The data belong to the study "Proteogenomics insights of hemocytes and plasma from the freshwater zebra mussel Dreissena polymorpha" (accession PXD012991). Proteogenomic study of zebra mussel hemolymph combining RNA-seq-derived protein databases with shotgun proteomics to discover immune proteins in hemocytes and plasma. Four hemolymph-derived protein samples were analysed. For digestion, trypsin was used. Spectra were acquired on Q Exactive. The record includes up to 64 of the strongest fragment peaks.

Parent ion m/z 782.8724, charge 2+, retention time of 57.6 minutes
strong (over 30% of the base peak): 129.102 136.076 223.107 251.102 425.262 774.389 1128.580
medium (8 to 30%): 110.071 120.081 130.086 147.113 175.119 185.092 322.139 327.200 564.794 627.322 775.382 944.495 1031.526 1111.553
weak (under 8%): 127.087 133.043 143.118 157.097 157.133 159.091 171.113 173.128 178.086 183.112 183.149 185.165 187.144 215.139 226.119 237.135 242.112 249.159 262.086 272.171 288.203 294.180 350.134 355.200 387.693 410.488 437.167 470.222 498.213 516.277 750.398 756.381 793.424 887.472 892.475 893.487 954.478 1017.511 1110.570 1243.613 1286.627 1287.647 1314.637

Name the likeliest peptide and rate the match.
- SYADPSGIFSDHIR (0.99)

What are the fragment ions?
mz,ion
175.119,y1
288.203,y2
425.262,y3
627.322,y5
774.389,y6
887.472,y7
944.495,y8
1031.526,y9
1128.580,y10
564.794,y10^2+
1243.613,y11
1314.637,y12
251.102,b2
322.139,b3
437.167,b4
756.381,y6-H2O
1110.570,y10-H2O
1111.553,y10-NH3
223.107,a2
143.118,int. GI-CO
157.097,int. PS-CO
171.113,int. GI
185.092,int. PS
242.112,int. PSG
350.134,int. YAD
355.200,int. PSGI
110.071,imm H
120.081,imm F
136.076,imm Y

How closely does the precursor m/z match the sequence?
Error -1.0 ppm vs. calculated m/z 782.8732.

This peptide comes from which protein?
NADH dehydrogenase [ubiquinone] 1 alpha subcomplex subunit 9, mitochondrial (DPMN_015307, A0A9D4N7I3), residues 367 to 380.